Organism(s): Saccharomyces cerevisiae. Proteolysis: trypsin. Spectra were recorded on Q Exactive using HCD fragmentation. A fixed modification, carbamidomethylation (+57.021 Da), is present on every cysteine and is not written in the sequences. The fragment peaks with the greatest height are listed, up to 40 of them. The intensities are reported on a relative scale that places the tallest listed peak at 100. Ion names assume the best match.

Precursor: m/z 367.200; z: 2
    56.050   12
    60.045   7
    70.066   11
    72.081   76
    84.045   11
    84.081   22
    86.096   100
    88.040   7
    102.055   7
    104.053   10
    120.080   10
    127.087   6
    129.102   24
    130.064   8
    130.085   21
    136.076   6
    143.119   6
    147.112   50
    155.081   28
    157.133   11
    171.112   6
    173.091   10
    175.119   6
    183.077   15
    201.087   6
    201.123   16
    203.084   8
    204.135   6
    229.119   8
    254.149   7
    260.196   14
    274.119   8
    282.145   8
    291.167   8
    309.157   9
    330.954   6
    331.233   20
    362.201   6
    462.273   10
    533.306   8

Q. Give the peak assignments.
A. y1 +K at 147.112 | y2 +I at 260.196 | y3 +A at 331.233 | y4 +M at 462.273 | y5 +A at 533.306 | b2 +EA at 201.087 | y1-H2O at 129.102 | y1-NH3 at 130.085 | b2-H2O at 183.077 | a1 at 102.055 | a2 at 173.091 | int AM at 203.084 | int AAM at 274.119 | E-H2O immonium at 84.045 | K-NH3 immonium at 84.081 | L/I immonium at 86.096 | M immonium at 104.053

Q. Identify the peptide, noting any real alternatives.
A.
#1 EAAMAIK 99%

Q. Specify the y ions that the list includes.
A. y1, y2, y3, y4 and y5.

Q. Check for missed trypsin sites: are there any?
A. Missed sites: 0.

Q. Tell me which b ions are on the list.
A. b2.

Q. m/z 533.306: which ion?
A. m/z 533.306, ion y5, the last 5 residues (AMAIK), charge 1+.